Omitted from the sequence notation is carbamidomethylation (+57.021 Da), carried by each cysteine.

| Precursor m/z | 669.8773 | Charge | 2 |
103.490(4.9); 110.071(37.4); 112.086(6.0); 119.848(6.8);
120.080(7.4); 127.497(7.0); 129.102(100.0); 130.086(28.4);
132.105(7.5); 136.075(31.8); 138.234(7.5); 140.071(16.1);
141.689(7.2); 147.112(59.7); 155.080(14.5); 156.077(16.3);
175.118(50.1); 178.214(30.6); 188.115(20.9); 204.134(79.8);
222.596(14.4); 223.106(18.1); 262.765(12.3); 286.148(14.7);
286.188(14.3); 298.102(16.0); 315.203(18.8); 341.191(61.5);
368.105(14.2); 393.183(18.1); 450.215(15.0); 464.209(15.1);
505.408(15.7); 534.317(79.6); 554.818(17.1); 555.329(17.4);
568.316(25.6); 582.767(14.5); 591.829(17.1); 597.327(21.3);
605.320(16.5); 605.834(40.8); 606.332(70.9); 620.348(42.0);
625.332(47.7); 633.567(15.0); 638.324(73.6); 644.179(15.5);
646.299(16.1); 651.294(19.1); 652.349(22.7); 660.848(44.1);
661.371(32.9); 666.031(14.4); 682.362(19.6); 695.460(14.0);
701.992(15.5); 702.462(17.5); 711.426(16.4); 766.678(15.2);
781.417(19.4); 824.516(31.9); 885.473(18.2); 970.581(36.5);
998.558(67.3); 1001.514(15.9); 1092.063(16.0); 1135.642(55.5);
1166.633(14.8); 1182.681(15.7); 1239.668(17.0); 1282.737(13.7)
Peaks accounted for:
y1 +K: 147.112
y2 +G: 204.134
y3 +H: 341.191
y5 +TI: 555.329
y6 +R: 711.426
y7 +L: 824.516
y10++ +GSV: 534.317
y11 +D: 1182.681
y11++: 591.829
y12 +G: 1239.668
y12++: 620.348
b9: 885.473
b10 +I: 998.558
b11 +H: 1135.642
b11++: 568.316
y1-NH3: 130.086
a2: 129.102
prec-NH3++: 661.371
immonium H: 110.071
immonium R-NH3: 112.086
Leading candidate: VGDGSVLRTIHGK (99%)
Elemental formula: C57H99N19O18 | Calculated mass: 1337.7415 Da | Error: -1.1 ppm | Share of listed intensity explained: 43% | Measured neutral mass: 1337.740 Da | Residues the ladder does not order: G4-V6

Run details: Sample conditions: run type: standard. Fragmentation used: HCD. These are synthetic peptides, not a digest.